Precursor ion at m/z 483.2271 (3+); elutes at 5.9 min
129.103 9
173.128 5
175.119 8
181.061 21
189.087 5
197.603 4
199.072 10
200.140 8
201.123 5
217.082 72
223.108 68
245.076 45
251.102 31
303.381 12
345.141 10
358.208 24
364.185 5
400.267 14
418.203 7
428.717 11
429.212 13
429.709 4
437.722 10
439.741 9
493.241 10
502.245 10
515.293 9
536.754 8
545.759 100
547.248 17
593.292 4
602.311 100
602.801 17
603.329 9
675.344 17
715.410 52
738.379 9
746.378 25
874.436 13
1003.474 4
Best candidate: DEISEQAKENER
Confidence: confident
PTMs: none; Elemental formula: C57H94N18O26; Precursor error: +0.6 ppm; Share of listed intensity explained: 49%; Bonds covered: 9 of 11; Measured neutral mass: 1446.659 Da; Residues whose order the peaks leave open: D1-E2, N10-E11
Peak assignments: y9^2+ = 545.759, a2 = 217.082, b2 = 245.076, y6 = 746.378, y4 = 547.248, y5 = 675.344, y7 = 874.436, y7-17^2+ = 429.212, y7-18^2+ = 428.717, y7^2+ = 437.722, y8-18^2+ = 493.241, y8^2+ = 502.245, int(SEQ) = 345.141, int(AK) = 200.140, y9-18^2+ = 536.754, y1 = 175.119, y3 = 418.203, int(IS) = 201.123, int(IS-28) = 173.128, y8 = 1003.474, y10-18^2+ = 593.292

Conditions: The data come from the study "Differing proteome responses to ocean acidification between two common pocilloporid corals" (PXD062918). Organism: Stylophora pistillata. Tissue lysed in 5% SDS buffer with grinding and sonication, reduced (DTT), alkylated (IAA), ethanol-precipitated, digested with trypsin, C18 SPE desalted; label-free LC-MS/MS on Q Exactive HF (P. damicornis) and Orbitrap Fusion Lumos. Experimental condition: material: whole body tissue; treatment: seawater pCO2 ~940 ppm; time: 62 days; medium: seawater at 28 C; method: Q Exactive HF, label-free. Enzyme: trypsin. The experiment used HCD for fragmentation.